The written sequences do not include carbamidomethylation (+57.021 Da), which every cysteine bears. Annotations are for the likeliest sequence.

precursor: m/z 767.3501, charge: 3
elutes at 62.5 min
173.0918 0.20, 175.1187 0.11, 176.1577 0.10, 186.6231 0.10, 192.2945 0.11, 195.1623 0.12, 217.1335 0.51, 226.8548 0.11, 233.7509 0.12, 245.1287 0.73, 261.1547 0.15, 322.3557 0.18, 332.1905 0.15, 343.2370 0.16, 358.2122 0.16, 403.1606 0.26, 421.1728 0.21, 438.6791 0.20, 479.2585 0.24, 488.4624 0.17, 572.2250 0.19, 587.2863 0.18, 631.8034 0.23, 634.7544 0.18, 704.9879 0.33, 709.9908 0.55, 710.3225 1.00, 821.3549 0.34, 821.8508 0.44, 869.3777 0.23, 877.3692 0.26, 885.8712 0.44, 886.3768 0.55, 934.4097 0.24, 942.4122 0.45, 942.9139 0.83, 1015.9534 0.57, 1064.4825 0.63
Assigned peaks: 173.0918 (b2) | 261.1547 (y2) | 332.1905 (y3) | 358.2122 (internal PFI) | 403.1606 (internal IEC) | 479.2585 (y4) | 821.3549 (y14++) | 821.8508 (y14++ 13C) | 877.3692 (y15-NH3++) | 885.8712 (y15++) | 886.3768 (y15++ 13C) | 942.4122 (y16++) | 942.9139 (y16++ 13C) | 1015.9534 (y17++) | 1064.4825 (y18++)
Likeliest peptide: ATPFIECNGGRGTCHYFANK 0.90
Modifications: only the fixed ones; Explained intensity: 48%; From protein: Collagen alpha-2(IV) chain (Col4a2, P08122)

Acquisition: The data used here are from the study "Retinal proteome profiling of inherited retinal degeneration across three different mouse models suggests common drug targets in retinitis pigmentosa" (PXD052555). The sample under study is from Mus musculus. Frozen retinas ground in liquid nitrogen, lysed in SDC buffer, reduced with TCEP, alkylated with chloroacetamide, digested with Lys-C and trypsin, desalted on C18; label-free DDA LC-MS/MS on Q Exactive, MaxQuant/MaxLFQ quantification. Digestion was done with trypsin. Spectra were recorded on Q Exactive using HCD fragmentation.